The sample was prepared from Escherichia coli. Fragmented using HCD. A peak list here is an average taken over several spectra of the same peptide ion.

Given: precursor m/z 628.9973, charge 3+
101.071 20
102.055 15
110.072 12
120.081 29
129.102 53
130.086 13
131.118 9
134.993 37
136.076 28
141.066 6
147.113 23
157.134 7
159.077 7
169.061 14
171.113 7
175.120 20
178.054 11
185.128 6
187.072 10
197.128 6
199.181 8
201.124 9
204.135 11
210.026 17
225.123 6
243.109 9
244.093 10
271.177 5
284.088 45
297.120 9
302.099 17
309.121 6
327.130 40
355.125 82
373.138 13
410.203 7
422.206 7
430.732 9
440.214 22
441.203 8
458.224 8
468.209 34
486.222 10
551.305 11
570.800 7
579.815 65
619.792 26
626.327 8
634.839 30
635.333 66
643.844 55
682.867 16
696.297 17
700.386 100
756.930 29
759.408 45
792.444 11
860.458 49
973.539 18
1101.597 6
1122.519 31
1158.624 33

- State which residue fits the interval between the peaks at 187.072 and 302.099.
  Gap of 115.027 observed, consistent with residue mass 115.027 for aspartate (D).

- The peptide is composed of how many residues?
  Number of residues: 19.

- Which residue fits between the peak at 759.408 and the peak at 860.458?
  Between the peaks lies a gap of 101.050, matching threonine (T), for which the residue mass is 101.048.

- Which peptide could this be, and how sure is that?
  EGDALLQGGALTGNGRVEK (prob. 0.99)

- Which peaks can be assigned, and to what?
  101.071 [immonium Q]; 102.055 [a1]; 129.102 [y1-H2O]; 130.086 [y1-NH3]; 147.113 [y1]; 157.134 [internal AL-CO]; 159.077 [a2]; 169.061 [b2-H2O]; 185.128 [internal AL]; 187.072 [b2]; 243.109 [internal QGG]; 244.093 [internal GDA]; 284.088 [b3-H2O]; 302.099 [b3]; 355.125 [b4-H2O]; 373.138 [b4]; 430.732 [y8++]; 458.224 [a5]; 468.209 [b5-H2O]; 486.222 [b5]; 551.305 [y11++]; 579.815 [y12++]; 634.839 [y13-H2O++]; 635.333 [y13-NH3++]; 643.844 [y13++]; 700.386 [y14++]; 756.930 [y15++]; 759.408 [y7]; 792.444 [y16++]; 860.458 [y8]; 973.539 [y9]; 1101.597 [y11]; 1158.624 [y12]

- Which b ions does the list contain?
  b2, b3, b4 and b5.

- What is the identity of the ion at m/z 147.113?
  Peak at m/z 147.113, assigned y1: the last residue (K), charge 1+.

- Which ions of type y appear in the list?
  y1, y7, y8, y9, y11, y12, y13, y14, y15 and y16.